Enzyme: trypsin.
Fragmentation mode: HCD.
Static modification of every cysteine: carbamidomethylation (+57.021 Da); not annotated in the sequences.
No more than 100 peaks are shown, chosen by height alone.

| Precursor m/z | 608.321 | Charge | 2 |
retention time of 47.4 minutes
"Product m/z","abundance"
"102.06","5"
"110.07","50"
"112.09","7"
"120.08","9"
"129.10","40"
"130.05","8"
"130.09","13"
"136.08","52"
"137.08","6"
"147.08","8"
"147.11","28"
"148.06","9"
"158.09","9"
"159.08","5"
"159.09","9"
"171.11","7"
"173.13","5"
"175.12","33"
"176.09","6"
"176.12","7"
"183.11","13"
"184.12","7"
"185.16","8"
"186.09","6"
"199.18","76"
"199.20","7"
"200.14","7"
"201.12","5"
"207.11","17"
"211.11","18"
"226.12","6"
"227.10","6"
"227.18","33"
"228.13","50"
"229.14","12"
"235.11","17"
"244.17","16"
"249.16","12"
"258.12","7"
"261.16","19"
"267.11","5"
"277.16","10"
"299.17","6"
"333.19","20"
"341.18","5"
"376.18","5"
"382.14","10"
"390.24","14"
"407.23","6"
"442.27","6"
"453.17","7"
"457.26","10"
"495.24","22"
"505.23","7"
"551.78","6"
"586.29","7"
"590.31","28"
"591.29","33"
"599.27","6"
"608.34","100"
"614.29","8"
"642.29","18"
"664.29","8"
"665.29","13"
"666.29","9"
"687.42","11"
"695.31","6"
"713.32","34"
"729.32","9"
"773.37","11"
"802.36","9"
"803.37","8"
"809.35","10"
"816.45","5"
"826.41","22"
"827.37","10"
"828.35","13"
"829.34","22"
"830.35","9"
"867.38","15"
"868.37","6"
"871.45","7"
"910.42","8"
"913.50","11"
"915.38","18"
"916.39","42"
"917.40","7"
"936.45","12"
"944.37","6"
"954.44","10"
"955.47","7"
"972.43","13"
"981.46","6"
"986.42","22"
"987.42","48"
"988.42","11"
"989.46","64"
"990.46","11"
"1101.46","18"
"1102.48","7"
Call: IIYLAHEDNK
Probability: 0.99
PTMs: none
Formula: C55H86N14O17
Calculated mass: 1214.6295 Da
Explained intensity: 35%
Bonds covered: 9 of 9
Neutral mass: 1214.627 Da
Fragment annotation: y1 +K (147.11), y2 +N (261.16), y3 +D (376.18), y4 +E (505.23), y5 +H (642.29), y6 +A (713.32), y7 +L (826.41), y8 +Y (989.46), y8 2+ (495.24), y9 2+ +I (551.78), b2 +II (227.18), b3 +Y (390.24), y1-H2O (129.10), y1-NH3 (130.09), y6-H2O (695.31), a2 (199.18), internal HED (382.14), internal AHED (453.17), imm. E (102.06), imm. H (110.07), imm. Y (136.08), imm. Y isotope (137.08), y8 isotope (990.46)